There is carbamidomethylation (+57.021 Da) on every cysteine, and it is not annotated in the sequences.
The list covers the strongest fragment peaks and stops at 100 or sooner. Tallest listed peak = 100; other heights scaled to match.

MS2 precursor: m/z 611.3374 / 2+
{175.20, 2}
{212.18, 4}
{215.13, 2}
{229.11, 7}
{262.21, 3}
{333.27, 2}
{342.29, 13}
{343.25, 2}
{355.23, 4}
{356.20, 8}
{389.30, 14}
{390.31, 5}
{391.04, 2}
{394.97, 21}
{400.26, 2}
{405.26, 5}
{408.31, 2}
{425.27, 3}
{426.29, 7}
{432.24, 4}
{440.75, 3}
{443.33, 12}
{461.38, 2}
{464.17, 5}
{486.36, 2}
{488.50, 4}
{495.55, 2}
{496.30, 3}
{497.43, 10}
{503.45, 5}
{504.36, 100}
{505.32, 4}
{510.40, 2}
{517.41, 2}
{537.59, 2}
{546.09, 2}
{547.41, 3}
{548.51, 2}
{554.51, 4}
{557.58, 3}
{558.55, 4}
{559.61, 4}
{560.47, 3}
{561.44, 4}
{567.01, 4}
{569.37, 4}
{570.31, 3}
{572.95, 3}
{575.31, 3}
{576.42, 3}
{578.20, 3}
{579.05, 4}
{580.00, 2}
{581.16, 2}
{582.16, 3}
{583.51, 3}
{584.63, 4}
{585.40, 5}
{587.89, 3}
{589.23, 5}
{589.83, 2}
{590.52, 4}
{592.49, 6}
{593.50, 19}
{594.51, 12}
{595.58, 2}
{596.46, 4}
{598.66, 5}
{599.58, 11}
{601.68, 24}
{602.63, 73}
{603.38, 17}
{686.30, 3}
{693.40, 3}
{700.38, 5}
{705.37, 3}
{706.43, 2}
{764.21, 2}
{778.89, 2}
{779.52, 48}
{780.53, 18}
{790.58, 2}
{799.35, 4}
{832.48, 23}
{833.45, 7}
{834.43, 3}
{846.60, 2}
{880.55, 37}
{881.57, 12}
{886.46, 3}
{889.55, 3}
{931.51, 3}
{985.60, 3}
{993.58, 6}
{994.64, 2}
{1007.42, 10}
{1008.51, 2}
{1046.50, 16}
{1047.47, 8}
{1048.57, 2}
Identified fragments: 175.20 y1; 262.21 y2; 333.27 y3; 432.24 y4; 569.37 y5; 779.52 y7; 880.55 y8; 993.58 y9; 497.43 y9²⁺; 229.11 b2; 342.29 b3; 443.33 b4; 889.55 b8; 212.18 b2-NH3; 425.27 b4-H2O; 426.29 b4-NH3; 602.63 precursor-H2O²⁺; 780.53 y7 iso1; 881.57 y8 iso1; 994.64 y9 iso1
Suggested sequence: NNITPLHVASR
ID confidence: 0.99
Modifications: none
Monoisotopic mass: 1220.6626 Da
Error: -1.9 ppm
Intensity explained: 35%
Bonds covered: 8 of 10
From protein: Ankyrin-2 (CGI_10019530, K1Q086)
Protein positions: 266-276
Protein's organism: Magallana gigas
Neutral mass: 1220.660 Da
Residues the ladder does not order: P5-L6

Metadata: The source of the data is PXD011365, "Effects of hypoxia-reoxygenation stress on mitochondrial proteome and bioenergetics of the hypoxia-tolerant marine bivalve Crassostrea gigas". Species of origin: Magallana gigas. The sample: material: gill mitochondria; extract: phosphoprotein-enriched mitochondrial proteins. The digesting enzyme was trypsin. MS2 resolution: low (0.5 m/z tolerance).